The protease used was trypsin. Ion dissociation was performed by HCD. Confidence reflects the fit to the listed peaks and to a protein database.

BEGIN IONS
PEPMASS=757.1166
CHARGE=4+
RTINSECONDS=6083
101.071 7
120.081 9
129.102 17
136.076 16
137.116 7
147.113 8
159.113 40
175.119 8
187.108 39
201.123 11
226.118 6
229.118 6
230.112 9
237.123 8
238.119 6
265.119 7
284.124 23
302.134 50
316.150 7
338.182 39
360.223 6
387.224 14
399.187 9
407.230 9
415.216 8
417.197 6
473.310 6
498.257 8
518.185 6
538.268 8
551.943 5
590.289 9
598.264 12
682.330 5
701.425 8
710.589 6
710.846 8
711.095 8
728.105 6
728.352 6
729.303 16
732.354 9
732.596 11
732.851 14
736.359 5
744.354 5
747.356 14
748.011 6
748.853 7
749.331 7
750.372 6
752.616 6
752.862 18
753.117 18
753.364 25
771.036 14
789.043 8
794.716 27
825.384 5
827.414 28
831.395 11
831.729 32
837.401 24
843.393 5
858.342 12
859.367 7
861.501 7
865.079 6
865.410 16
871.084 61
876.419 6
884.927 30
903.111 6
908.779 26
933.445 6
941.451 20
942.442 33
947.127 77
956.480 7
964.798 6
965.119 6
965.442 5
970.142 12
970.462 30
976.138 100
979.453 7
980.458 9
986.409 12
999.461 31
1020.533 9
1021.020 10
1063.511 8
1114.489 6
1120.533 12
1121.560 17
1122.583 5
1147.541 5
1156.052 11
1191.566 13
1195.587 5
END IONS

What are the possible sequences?
VSDLTQAANKNN[Deamidated]DALRQAKQEMMEYR (high)

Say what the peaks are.
- 101.071: imm Q
- 136.076: imm Y
- 159.113: a2
- 175.119: y1
- 187.108: b2
- 201.123: int. DL-CO
- 229.118: int. DL
- 230.112: int. TQ
- 284.124: b3-H2O
- 302.134: b3
- 316.150: int. SDL
- 338.182: y2
- 387.224: a4
- 415.216: b4
- 417.197: int. SDLT
- 498.257: b5-H2O
- 551.943: y13 3+
- 590.289: y14 3+
- 598.264: y4
- 710.589: y24 4+
- 710.846: y24 4+ isotope
- 711.095: y24 4+ 2nd isotope
- 729.303: y5
- 732.354: y25 4+
- 747.356: y18 3+
- 752.616: parent-H2O 4+
- 752.862: parent-NH3 4+
- 753.117: parent-NH3 4+ isotope
- 753.364: parent-NH3 4+ 2nd isotope
- 771.036: y19 3+
- 794.716: y20 3+
- 827.414: y13 2+
- 837.401: y21 3+
- 858.342: y6
- 871.084: y22 3+
- 876.419: y14-NH3 2+
- 884.927: y14 2+
- 908.779: y23 3+
- 942.442: y15 2+
- 947.127: y24 3+
- 956.480: b18 2+
- 976.138: y25 3+
- 986.409: y7
- 999.461: y16 2+
- 1020.533: b19 2+
- 1063.511: y17 2+
- 1120.533: y18 2+
- 1147.541: y19-NH3 2+
- 1156.052: y19 2+
- 1191.566: y20 2+